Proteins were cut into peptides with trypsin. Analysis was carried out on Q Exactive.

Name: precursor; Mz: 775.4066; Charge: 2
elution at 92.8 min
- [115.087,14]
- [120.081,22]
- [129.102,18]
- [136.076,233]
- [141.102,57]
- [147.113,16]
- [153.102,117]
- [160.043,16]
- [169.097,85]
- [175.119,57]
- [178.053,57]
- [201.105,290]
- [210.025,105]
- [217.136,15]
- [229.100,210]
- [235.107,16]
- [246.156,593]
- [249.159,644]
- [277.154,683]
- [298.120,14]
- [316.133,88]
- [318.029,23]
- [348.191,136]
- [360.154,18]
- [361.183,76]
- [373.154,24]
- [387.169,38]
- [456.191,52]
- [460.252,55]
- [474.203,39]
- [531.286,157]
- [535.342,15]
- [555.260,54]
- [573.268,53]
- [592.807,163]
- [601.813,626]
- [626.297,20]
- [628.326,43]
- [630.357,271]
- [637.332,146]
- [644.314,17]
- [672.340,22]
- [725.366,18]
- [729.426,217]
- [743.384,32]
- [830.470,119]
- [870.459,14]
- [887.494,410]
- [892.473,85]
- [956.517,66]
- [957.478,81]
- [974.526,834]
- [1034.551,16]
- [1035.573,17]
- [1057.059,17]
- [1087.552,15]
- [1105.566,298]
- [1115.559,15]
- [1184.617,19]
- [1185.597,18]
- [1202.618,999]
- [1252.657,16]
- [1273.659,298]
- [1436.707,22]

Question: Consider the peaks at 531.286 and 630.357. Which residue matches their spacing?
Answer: The interval measures 99.071 and matches valine (V), residue mass 99.068.

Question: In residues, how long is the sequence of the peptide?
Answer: The peptide has 15 residues.

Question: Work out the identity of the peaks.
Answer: 136.076 immonium Y | 141.102 internal AP-CO | 169.097 internal AP | 175.119 y1 | 201.105 internal PM-CO | 229.100 internal PM | 235.107 internal YA | 246.156 y2 | 249.159 a2 | 277.154 b2 | 298.120 internal PMS-H2O | 316.133 internal PMS | 348.191 b3 | 361.183 y3 | 373.154 internal PMSG | 387.169 internal APMS | 460.252 y4 | 474.203 internal PMSGT | 531.286 y5 | 573.268 internal PMSGTV | 592.807 y12-H2O^2+ | 601.813 y12^2+ | 628.326 y13-H2O^2+ | 630.357 y6 | 637.332 y13^2+ | 729.426 y7 | 830.470 y8 | 870.459 y9-NH3 | 887.494 y9 | 956.517 y10-H2O | 974.526 y10 | 1087.552 y11-H2O | 1105.566 y11 | 1184.617 y12-H2O | 1185.597 y12-NH3 | 1202.618 y12 | 1273.659 y13 | 1436.707 y14

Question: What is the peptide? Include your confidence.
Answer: IYAPMSGTVVAVDAR - 99%

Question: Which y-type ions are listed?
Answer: y1, y2, y3, y4, y5, y6, y7, y8, y9, y10, y11, y12, y13 and y14.

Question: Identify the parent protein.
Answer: Pyoverdine export membrane fusion protein PvdR (pvdR, Q9I191), residues 186 to 200.

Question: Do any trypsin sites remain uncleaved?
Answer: Count: 0.

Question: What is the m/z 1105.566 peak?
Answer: Ion: y11. m/z: 1105.566. Corresponds to the last 11 residues (MSGTVVAVDAR), charge 1+.